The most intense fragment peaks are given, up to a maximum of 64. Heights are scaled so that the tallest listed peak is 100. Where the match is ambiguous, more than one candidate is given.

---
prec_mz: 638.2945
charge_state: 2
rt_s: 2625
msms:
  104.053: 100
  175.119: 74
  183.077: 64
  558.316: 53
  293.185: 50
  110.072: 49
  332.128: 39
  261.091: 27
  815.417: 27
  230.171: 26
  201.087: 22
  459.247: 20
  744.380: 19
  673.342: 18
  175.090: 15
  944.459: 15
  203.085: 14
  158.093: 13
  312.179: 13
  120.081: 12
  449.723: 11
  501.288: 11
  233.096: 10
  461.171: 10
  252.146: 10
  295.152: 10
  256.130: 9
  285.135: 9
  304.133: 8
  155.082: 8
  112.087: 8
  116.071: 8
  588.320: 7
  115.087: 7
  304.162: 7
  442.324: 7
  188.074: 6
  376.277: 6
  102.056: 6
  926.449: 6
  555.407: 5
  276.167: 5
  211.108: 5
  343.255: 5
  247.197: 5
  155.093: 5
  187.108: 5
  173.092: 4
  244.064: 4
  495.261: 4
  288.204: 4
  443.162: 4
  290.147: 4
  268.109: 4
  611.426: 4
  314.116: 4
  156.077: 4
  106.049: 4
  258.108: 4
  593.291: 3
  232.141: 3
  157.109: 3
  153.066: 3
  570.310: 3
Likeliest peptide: [+42.0106]-SAMEAADVFHR [0.99]
Modified residues: acetylation on the N-terminus
Monoisotopic mass: 1274.5714 Da
Intensity explained: 73%
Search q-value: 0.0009
Source protein: Serine/threonine-protein phosphatase CPPED1 (Cpped1, Q8BFS6)
Residues: 2-12
Taxon: Mus musculus
Residues whose order the peaks leave open: S1-A2
Labelled peaks:
102.056 a1
104.053 Imm-M
110.072 Imm-H
112.087 Imm-R-17
120.081 Imm-F
157.109 y1-18
158.093 y1-17
173.092 a2
175.090 internal AM-28
175.119 y1
183.077 b2-18
201.087 b2
203.085 internal AM
233.096 internal ME-28
258.108 internal AAD
261.091 internal ME
285.135 internal FH
295.152 y2-17
304.133 a3
312.179 y2
314.116 b3-18
332.128 b3
443.162 b4-18
459.247 y3
461.171 b4
558.316 y4
673.342 y5
744.380 y6
815.417 y7
926.449 y8-18
944.459 y8

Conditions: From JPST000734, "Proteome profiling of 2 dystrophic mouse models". The biological source of the sample is Mus musculus. Sample details: strain: C57BL/6 background; material: tibialis anterior muscle; health: mixed: healthy and Duchenne muscular dystrophy models; multiplexed genotypes: wild type, mdx, mdx52 (3 mice each); fraction: IEF fraction 32. Proteolysis: trypsin. Instrument = Q Exactive; fragmentation = HCD.